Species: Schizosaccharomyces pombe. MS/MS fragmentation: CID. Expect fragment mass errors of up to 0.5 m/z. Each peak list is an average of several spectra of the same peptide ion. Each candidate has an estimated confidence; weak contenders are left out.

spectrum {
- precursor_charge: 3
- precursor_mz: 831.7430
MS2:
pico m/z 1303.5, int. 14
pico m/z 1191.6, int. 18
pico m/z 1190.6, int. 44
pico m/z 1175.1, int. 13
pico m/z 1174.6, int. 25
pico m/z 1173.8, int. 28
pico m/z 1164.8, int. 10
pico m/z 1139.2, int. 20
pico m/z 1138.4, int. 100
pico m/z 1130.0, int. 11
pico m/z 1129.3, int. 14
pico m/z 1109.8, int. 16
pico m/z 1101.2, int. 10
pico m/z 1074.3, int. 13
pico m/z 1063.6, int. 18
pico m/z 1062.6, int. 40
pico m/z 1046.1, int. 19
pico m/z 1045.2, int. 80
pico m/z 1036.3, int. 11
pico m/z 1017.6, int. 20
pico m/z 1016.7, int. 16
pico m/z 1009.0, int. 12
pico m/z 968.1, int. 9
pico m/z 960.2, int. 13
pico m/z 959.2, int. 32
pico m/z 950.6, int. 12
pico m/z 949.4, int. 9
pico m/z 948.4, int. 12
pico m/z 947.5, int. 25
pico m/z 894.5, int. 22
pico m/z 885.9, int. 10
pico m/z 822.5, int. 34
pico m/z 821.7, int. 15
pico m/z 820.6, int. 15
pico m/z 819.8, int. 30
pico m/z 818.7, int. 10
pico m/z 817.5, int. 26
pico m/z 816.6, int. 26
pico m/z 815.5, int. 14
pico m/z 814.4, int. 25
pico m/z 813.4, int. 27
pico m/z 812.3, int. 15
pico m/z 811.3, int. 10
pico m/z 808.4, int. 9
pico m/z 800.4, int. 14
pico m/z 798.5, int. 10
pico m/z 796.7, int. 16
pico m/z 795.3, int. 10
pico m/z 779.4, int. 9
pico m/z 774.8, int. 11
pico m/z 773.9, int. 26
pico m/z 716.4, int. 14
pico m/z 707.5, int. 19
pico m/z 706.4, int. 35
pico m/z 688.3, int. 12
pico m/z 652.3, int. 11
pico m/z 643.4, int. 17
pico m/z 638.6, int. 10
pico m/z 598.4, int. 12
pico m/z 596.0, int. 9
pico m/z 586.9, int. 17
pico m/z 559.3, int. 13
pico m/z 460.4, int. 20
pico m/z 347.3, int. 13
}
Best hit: FAGEGDEKPDGTVQDIQFVLAEK
Confidence: 0.99
PTMs: none | Chemical formula: C110H169N27O39 | Calculated monoisotopic mass: 2492.2071 Da | Share of listed intensity explained: 56% | Source protein: Protein psi1 (psi1, Q09912) | Protein positions: 262-284 | Taxon: Schizosaccharomyces pombe | Stretches of unproven order: G3-E4, E7-V13, I16-Q17, A21-K23
Labelled peaks: 347.3 y3 | 460.4 y4 | 559.3 y5 | 596.0 y10(2+) | 643.4 b13-18(2+) | 652.3 b13(2+) | 688.3 b7-18 or y6-18 | 706.4 y6 | 707.5 y6 iso1 | 716.4 b14(2+) | 773.9 b15(2+) | 894.5 b17(2+) or y16(2+) | 947.5 y8 | 948.4 y8 iso1 | 959.2 y17(2+) | 968.1 b18(2+) | 1016.7 y18(2+) | 1017.6 b19(2+) | 1045.2 y19(2+) | 1062.6 y9 | 1063.6 y9 iso1 | 1074.3 b20(2+) | 1109.8 y20(2+) or b21(2+) | 1138.4 y21(2+) | 1173.8 y22(2+) | 1190.6 y10 | 1191.6 y10 iso1 | 1303.5 b13